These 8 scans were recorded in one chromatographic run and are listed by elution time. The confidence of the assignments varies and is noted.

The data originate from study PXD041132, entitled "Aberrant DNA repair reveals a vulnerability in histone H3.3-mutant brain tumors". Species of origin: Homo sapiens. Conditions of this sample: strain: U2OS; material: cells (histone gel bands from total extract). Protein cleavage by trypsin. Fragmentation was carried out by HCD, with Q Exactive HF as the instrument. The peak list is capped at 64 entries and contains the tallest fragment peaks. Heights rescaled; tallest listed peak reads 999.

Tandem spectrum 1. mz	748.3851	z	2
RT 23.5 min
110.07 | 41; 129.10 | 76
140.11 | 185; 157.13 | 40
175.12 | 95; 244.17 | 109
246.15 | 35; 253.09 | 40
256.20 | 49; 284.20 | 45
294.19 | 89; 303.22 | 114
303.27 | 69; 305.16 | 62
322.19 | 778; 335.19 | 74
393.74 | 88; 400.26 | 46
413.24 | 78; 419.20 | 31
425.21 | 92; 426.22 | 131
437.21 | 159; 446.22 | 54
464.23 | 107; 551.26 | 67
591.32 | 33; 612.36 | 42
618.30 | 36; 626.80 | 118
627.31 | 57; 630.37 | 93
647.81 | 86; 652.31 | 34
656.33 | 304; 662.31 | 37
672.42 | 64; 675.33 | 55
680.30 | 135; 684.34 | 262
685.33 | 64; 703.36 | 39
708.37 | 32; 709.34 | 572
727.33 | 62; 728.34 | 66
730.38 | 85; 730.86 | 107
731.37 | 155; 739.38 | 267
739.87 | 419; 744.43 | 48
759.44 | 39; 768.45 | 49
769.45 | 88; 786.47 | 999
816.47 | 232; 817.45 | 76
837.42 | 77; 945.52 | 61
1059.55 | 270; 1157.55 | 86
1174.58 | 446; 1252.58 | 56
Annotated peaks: 244.17 [y2 +PK]; 400.26 [y3 +R]; 672.42 [y6 +GSK]; 759.44 [y7 +S]; 816.47 [y8 +G]; 945.52 [y9 +E]; 1059.55 [y10 +N]; 1174.58 [y11 +D]; 656.33 [y12(2+) +H]; 322.19 [b2 +K[Propionyl]H]; 437.21 [b3 +D]; 551.26 [b4 +N]; 680.30 [b5 +E]; 626.80 [b11(2+)]; 675.33 [b12(2+) +P]; 129.10 [y1-18]; 1157.55 [y11-17]; 647.81 [y12-17(2+)]; 305.16 [b2-17]; 419.20 [b3-18]; 618.30 [b11-17(2+)]; 157.13 [a1]; 294.19 [a2]; 652.31 [a5]; 739.38 [precursor-18(2+)]; 739.87 [precursor-17(2+)]; 253.09 [internal HD]; 110.07 [immonium H]
Possible identities: {"K[Propionyl]HDNEGSGSKRPK": 0.90}
Modified residues: propionylation on K1 | Chemical formula: C61H102N22O22 | Calculated monoisotopic mass: 1494.7539 Da | Measured neutral mass: 1494.756 Da

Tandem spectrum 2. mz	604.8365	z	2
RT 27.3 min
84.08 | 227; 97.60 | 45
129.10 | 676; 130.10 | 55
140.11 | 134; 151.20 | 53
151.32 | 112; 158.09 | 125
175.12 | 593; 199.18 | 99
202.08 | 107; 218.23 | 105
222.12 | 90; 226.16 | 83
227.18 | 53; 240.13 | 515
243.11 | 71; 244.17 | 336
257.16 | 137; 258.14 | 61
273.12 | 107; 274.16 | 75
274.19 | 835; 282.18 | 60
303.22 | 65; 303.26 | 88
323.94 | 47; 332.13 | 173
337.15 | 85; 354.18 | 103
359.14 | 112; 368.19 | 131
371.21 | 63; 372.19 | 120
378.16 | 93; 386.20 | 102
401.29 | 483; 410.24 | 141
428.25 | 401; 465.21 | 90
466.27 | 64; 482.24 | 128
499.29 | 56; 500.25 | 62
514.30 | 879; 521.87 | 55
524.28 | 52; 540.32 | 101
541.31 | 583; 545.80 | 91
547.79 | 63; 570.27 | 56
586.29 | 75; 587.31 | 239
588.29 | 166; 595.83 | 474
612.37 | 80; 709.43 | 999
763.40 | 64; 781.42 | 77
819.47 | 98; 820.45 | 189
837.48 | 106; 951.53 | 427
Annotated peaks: 244.17 [y2 +PK]; 428.25 [y4 +PS]; 612.37 [y5 +K[Propionyl]]; 709.43 [y6 +P]; 837.48 [y7 +Q]; 951.53 [y8 +N]; 540.32 [y9(2+) +K]; 258.14 [b2 +EK]; 372.19 [b3 +N]; 500.25 [b4 +Q]; 781.42 [b6 +PK[Propionyl]]; 129.10 [y1-18]; 226.16 [y2-18]; 410.24 [y4-18]; 819.47 [y7-18]; 820.45 [y7-17]; 240.13 [b2-18]; 354.18 [b3-18]; 482.24 [b4-18]; 763.40 [b6-18]; 595.83 [precursor-18(2+)]; 371.21 [internal KNQ]; 466.27 [internal PK[Propionyl]PS]; 84.08 [immonium K-17]
Possible identities: {"EKNQPK[Propionyl]PSPK": 0.90}
Modified residues: propionylation on K6 | Chemical formula: C53H89N15O17 | Calculated monoisotopic mass: 1207.6561 Da | Measured neutral mass: 1207.658 Da

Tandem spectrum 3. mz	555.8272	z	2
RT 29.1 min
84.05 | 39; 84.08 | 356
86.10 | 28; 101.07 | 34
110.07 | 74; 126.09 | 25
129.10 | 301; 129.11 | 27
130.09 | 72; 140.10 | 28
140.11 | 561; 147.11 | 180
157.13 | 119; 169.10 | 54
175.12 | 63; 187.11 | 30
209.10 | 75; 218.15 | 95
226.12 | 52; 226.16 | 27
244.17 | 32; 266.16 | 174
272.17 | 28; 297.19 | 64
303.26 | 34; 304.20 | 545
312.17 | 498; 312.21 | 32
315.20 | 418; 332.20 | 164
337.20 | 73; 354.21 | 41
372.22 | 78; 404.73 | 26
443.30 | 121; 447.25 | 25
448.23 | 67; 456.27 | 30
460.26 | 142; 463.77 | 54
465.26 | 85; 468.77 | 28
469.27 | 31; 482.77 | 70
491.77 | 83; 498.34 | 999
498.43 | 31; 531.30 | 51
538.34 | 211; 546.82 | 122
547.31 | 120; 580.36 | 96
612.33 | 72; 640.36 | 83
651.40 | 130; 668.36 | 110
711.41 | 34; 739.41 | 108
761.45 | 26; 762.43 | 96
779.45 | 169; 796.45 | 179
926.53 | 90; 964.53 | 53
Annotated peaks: 147.11 [y1 +K]; 218.15 [y2 +A]; 315.20 [y3 +P]; 443.30 [y4 +K]; 580.36 [y5 +H]; 651.40 [y6 +A]; 779.45 [y7 +Q]; 926.53 [y8 +F]; 463.77 [y8(2+)]; 332.20 [b2 +K[Propionyl]F]; 460.26 [b3 +Q]; 531.30 [b4 +A]; 668.36 [b5 +H]; 796.45 [b6 +K]; 447.25 [b7(2+) +P]; 964.53 [b8 +A]; 482.77 [b8(2+)]; 129.10 [y1-18]; 130.09 [y1-17]; 297.19 [y3-18]; 762.43 [y7-17]; 157.13 [a1]; 304.20 [a2]; 640.36 [a5]; 546.82 [precursor-18(2+)]; 547.31 [precursor-17(2+)]; 169.10 [internal PA]; 209.10 [internal AH]; 226.16 [internal KP]; 266.16 [internal HK]; 337.20 [internal AHK]; 465.26 [internal QAHK]; 84.05 [immonium Q-17]; 84.08 [immonium K-17]; 101.07 [immonium Q]; 110.07 [immonium H]
Possible identities: {"K[Propionyl]FQAHKPAK": 0.90}
Modified residues: propionylation on K1 | Chemical formula: C52H83N15O12 | Calculated monoisotopic mass: 1109.6346 Da | Measured neutral mass: 1109.640 Da

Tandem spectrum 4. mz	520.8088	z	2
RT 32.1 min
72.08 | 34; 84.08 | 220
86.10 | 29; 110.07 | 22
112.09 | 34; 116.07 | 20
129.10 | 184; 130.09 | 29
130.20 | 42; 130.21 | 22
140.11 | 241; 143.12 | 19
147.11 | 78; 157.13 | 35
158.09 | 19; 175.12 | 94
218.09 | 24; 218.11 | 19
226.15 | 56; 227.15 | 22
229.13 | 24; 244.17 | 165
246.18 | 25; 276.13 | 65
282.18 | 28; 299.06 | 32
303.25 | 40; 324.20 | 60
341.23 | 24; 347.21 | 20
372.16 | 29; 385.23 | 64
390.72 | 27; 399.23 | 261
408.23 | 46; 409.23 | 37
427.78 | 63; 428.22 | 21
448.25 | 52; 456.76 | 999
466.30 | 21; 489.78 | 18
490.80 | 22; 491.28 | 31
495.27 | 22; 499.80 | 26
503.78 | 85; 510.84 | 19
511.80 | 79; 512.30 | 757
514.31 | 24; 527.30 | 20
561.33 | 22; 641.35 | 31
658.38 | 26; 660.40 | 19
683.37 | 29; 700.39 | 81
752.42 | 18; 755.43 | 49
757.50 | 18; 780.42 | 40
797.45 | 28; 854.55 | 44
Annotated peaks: 147.11 [y1 +K]; 244.17 [y2 +P]; 514.31 [y4 +NR]; 700.39 [y5 +W]; 341.23 [b2 +K[Propionyl]R]; 641.35 [b4 +WN]; 797.45 [b5 +R]; 399.23 [b5(2+)]; 129.10 [y1-18]; 130.09 [y1-17]; 226.15 [y2-18]; 683.37 [y5-17]; 324.20 [b2-17]; 780.42 [b5-17]; 390.72 [b5-17(2+)]; 157.13 [a1]; 511.80 [precursor-18(2+)]; 512.30 [precursor-17(2+)]; 84.08 [immonium K-17]; 112.09 [immonium R-17]
Possible identities: {"K[Propionyl]RWNRPK": 0.75, "[Propionyl]-KRWNRPK": 0.15}
Measured neutral mass: 1039.603 Da

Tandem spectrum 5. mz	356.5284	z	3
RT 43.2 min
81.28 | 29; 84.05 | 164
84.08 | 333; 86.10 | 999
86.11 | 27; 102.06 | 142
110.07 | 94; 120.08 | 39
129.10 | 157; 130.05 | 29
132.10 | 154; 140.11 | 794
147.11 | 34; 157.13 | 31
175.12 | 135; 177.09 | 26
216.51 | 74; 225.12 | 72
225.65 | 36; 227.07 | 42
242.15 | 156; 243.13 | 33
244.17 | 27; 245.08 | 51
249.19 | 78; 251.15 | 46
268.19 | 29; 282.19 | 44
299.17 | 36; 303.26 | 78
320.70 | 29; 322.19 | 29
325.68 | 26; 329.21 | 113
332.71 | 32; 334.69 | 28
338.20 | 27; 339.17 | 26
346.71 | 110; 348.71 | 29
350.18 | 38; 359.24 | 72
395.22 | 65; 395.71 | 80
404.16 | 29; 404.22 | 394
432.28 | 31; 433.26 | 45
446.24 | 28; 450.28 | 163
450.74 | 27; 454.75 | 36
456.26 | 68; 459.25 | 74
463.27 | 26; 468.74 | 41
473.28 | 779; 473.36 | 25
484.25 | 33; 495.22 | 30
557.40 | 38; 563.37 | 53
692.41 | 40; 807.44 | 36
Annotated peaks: 132.10 [y1 +L]; 450.28 [b3 +KK[Propionyl]H]; 225.65 [b3(2+)]; 563.37 [b4 +L]; 282.19 [b4(2+)]; 692.41 [b5 +E]; 346.71 [b5(2+)]; 807.44 [b6 +D]; 404.22 [b6(2+)]; 468.74 [b7(2+) +E]; 243.13 [y2-18]; 432.28 [b3-18]; 433.26 [b3-17]; 338.20 [b5-17(2+)]; 395.22 [b6-18(2+)]; 395.71 [b6-17(2+)]; 495.22 [internal HLED]; 84.05 [immonium E-18]; 84.08 [immonium K-17]; 86.10 [immonium L/I]; 102.06 [immonium E]; 110.07 [immonium H]
Possible identities: {"KK[Propionyl]HLEDEL": 0.60, "K[Propionyl]KHLEDEL": 0.30, "none of these": 0.10}
Measured neutral mass: 1066.563 Da

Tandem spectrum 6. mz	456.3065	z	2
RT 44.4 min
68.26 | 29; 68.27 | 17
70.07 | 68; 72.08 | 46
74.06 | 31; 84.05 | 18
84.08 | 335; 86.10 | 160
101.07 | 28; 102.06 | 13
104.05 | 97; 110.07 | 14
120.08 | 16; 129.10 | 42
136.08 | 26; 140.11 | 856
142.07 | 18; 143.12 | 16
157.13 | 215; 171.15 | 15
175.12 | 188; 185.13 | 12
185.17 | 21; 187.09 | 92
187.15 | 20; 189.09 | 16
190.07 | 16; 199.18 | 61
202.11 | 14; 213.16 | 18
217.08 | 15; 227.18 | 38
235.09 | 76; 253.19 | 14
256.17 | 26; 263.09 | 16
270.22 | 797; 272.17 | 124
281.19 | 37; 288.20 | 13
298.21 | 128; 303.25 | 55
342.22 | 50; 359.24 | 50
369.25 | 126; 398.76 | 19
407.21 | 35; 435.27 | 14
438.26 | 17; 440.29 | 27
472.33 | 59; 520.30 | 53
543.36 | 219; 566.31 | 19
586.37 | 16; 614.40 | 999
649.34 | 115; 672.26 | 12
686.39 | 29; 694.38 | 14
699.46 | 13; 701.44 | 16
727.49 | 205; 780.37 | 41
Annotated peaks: 175.12 [y1 +R]; 359.24 [y2 +K[Propionyl]]; 472.33 [y3 +I]; 543.36 [y4 +A]; 614.40 [y5 +A]; 727.49 [y6 +L]; 298.21 [b2 +K[Propionyl]L]; 369.25 [b3 +A]; 440.29 [b4 +A]; 342.22 [y2-17]; 281.19 [b2-17]; 157.13 [a1]; 270.22 [a2]; 185.13 [internal LA]; 256.17 [internal LAA]; 86.10 [immonium L/I]
Possible identities: {"K[Propionyl]LAAIK[Propionyl]R": 0.85, "none of these": 0.15}
Modified residues: propionylation on K1 and propionylation on K6 | Chemical formula: C42H78N12O10 | Calculated monoisotopic mass: 910.5964 Da | Measured neutral mass: 910.598 Da

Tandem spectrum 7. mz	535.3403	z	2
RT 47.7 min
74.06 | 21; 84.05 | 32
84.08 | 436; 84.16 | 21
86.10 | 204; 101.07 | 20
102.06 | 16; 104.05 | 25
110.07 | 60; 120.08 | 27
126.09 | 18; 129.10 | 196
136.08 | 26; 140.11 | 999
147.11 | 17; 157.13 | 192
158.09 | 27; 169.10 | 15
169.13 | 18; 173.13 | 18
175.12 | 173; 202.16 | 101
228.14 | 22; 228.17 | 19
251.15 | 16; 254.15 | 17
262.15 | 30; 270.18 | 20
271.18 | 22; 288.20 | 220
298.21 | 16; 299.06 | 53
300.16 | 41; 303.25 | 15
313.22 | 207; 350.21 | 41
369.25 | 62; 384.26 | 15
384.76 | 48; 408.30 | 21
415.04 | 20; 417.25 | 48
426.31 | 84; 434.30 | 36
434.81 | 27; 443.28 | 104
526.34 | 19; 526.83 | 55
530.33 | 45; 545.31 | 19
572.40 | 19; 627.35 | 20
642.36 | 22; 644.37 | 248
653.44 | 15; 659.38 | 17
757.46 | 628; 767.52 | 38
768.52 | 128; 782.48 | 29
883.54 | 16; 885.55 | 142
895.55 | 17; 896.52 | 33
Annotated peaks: no ion series assigned
Possible identities: no confident match
Measured neutral mass: 1068.666 Da

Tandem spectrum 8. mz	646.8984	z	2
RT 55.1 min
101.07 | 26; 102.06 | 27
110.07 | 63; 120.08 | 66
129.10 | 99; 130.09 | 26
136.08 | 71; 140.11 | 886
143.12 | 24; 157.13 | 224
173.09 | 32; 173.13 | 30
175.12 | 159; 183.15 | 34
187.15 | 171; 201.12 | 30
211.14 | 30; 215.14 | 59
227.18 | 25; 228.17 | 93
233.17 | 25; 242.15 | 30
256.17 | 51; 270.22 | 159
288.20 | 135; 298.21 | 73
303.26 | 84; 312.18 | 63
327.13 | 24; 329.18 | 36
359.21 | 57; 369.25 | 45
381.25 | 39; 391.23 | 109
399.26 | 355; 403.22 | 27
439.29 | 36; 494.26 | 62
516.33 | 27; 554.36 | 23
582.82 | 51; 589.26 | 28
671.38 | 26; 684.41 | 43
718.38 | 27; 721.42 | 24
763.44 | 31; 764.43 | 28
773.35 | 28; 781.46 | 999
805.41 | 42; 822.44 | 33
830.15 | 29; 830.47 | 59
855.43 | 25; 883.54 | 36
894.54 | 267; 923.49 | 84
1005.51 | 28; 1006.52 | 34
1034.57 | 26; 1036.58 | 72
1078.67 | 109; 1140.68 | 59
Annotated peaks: 175.12 [y1 +R]; 288.20 [y2 +L]; 684.41 [y5 +PK[Propionyl]D]; 781.46 [y6 +P]; 391.23 [y6(2+)]; 894.54 [y7 +L]; 1078.67 [y8 +K[Propionyl]]; 215.14 [b2 +TL]; 399.26 [b3 +K[Propionyl]]; 763.44 [y6-18]; 764.43 [y6-17]; 381.25 [b3-18]; 187.15 [a2]; 183.15 [internal LP-28]; 211.14 [internal LP]; 270.22 [internal LK[Propionyl]-28]; 298.21 [internal LK[Propionyl]]; 494.26 [internal PPK[Propionyl]D]
Possible identities: {"TLK[Propionyl]LPPK[Propionyl]DLR": 0.90}
Modified residues: propionylation on K3 and propionylation on K7 | Chemical formula: C60H105N15O16 | Calculated monoisotopic mass: 1291.7864 Da | Measured neutral mass: 1291.782 Da